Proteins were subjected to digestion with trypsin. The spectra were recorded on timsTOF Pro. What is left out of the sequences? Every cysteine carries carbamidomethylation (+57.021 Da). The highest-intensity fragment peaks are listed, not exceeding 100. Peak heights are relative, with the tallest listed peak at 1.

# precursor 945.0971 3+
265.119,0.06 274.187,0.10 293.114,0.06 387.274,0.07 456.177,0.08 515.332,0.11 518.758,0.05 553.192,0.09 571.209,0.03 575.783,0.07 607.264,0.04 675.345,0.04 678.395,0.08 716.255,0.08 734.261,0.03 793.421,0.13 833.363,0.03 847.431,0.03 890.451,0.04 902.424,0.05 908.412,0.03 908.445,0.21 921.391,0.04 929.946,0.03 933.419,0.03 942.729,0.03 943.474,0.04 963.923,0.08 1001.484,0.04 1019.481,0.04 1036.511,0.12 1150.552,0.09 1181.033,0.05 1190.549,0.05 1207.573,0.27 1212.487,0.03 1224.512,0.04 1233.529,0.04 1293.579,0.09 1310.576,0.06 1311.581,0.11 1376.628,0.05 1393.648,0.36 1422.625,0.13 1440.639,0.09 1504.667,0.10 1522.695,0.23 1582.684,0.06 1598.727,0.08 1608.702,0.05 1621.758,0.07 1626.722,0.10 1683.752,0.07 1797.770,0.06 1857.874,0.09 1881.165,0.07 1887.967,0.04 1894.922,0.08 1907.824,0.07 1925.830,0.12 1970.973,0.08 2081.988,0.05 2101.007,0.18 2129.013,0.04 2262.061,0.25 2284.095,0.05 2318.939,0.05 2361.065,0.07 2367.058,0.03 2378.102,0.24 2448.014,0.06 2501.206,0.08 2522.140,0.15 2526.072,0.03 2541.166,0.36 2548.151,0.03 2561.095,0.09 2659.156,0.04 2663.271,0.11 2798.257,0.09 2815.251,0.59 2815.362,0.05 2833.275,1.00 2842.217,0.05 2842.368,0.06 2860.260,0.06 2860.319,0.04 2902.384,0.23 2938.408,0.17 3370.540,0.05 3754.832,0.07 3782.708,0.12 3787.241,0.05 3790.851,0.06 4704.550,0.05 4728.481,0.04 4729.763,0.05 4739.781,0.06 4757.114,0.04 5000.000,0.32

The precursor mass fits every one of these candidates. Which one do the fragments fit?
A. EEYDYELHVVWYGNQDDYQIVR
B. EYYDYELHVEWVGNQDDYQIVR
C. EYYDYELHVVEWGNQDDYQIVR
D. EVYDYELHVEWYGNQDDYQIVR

(C)

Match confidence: confident
Annotation:
mz,ion
265.119,a2+
274.187,y2+
293.114,b2+
387.274,y3+
456.177,b3+
515.332,y4+
518.758,y8++
553.192,b4-H2O+
571.209,b4+
575.783,y9++
678.395,y5+
716.255,b5-H2O+
734.261,b5+
793.421,y6+
833.363,b13-H2O++
890.451,y7-H2O+
908.445,y7+
1019.481,y8-NH3+
1036.511,y8+
1150.552,y9+
1181.033,y19-NH3++
1190.549,y10-NH3+
1207.573,y10+
1293.579,b10-H2O+
1311.581,b10+
1376.628,y11-NH3+
1393.648,y11+
1422.625,b11-H2O+
1440.639,b11+
1504.667,y12-H2O+
1522.695,y12+
1598.727,a12+
1608.702,b12-H2O+
1621.758,y13+
1626.722,b12+
1683.752,b13+
1797.770,b14+
1857.874,y15+
1907.824,b15-H2O+
1925.830,b15+
1970.973,y16+
2081.988,y17-H2O+
2318.939,b18+
2361.065,y19-NH3+
2378.102,y19+
2541.166,y20+
2659.156,b21+
2833.275,precursor+